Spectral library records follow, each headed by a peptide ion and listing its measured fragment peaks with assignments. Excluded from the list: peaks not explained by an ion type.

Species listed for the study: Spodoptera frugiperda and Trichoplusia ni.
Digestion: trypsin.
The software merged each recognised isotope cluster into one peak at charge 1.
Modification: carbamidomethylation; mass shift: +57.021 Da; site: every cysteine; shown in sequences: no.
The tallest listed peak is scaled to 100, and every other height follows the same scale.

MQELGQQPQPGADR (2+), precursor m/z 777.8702
175.12 10 y1
186.09 3 int(GQ)
243.08 7 b2-NH3
258.11 3 int(QE)
260.11 28 b2
371.19 3 int(QEL)
389.15 36 b3
418.21 3 y4
485.21 2 b4-NH3
498.23 3 y5-NH3
502.24 4 b4
515.26 40 y5
643.31 3 y6
687.31 3 b6
740.37 100 y7
815.37 3 b7
868.43 17 y8
979.46 4 y9-NH3
996.48 11 y9
1036.48 3 y10-NH3
1053.51 66 y10
1166.59 33 y11
1295.64 36 y12
Probability: 0.99

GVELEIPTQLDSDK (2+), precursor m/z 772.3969
129.10 12 a2
147.11 2 y1
157.10 13 b2
215.14 4 int(EL-CO)
225.12 3 int(EL-H2O)
243.13 7 int(EL)
286.14 17 b3
309.16 2 int(PTQ-H2O)
327.17 4 int(PTQ)
349.17 3 y3
371.23 3 a4
372.18 5 int(ELE)
399.22 7 b4
440.25 3 int(IPTQ)
464.20 5 y4
500.27 5 a5
510.26 3 b5-H2O
528.27 8 b5
555.28 7 int(PTQLD)
577.28 6 y5
688.32 2 y6-NH3
705.34 4 y6
806.39 5 y7
885.44 5 y8-H2O
903.44 100 y8
1016.53 25 y9
1127.56 5 y10-H2O
1145.57 16 y10
1258.65 9 y11
1387.69 2 y12
Probability: 0.99

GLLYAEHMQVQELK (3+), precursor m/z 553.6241
129.10 23 y1-H2O
130.09 5 y1-NH3
136.08 20 Imm-Y
143.12 62 a2
147.11 15 y1
171.11 23 b2
249.16 16 int(LY-CO)
260.20 7 y2
277.16 5 int(LY)
284.20 4 b3
517.29 6 y4
571.79 5 b10++
606.81 25 y10++
616.37 5 y5
744.43 18 y6
744.88 26 y12++
875.47 26 y7
1012.53 44 y8
1375.67 100 y11
Probability: 0.99